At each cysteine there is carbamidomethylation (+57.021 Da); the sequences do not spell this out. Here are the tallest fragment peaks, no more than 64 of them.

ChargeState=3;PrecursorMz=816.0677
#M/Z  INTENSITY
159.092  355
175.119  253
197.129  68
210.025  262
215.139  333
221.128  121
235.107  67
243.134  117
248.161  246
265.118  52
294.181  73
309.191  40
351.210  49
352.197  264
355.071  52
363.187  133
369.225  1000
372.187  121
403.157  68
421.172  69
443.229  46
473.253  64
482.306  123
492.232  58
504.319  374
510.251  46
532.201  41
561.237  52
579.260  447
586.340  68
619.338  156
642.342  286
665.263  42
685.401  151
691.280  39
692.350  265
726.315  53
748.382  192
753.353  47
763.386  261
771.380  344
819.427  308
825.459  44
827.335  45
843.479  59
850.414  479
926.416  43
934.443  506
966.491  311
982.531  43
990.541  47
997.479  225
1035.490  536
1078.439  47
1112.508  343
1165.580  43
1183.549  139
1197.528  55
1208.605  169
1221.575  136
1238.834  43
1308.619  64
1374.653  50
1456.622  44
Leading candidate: LKGMGVVSAFGDTADFSAISEDTK
Estimated confidence: 0.99
PTMs: none
Chemical formula: C106H168N26O38S
Error: +3.2 ppm
Explained intensity: 29%
Bonds covered: 14 of 23
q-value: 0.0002
Source protein: Alpha-1-antitrypsin homolog (LOC106608112, A0A1S3SAE4)
Protein positions: 335-358
Measured neutral mass: 2445.181 Da
Peptide ends: one end was not made by the enzyme
Order not shown by the fragments: L1-V6, S8-A9, G11-T13, T23-K24
Fragment assignments:
y8: 850.414
y5: 579.260
y10: 1112.508
y6: 692.350
y7: 763.386
y2: 248.161
y9: 997.479
b7: 685.401
y11: 1183.549
y3: 363.187
int(FGDT): 421.172
b6: 586.340
b9: 843.479
y4: 492.232
b10: 990.541
y14: 1456.622
b9-H2O: 825.459

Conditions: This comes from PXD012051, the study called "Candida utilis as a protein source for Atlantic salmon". The biological material was derived from Salmo salar. The sample: material: blood plasma. The sample was digested using trypsin. What were the spectra measured on? Q Exactive.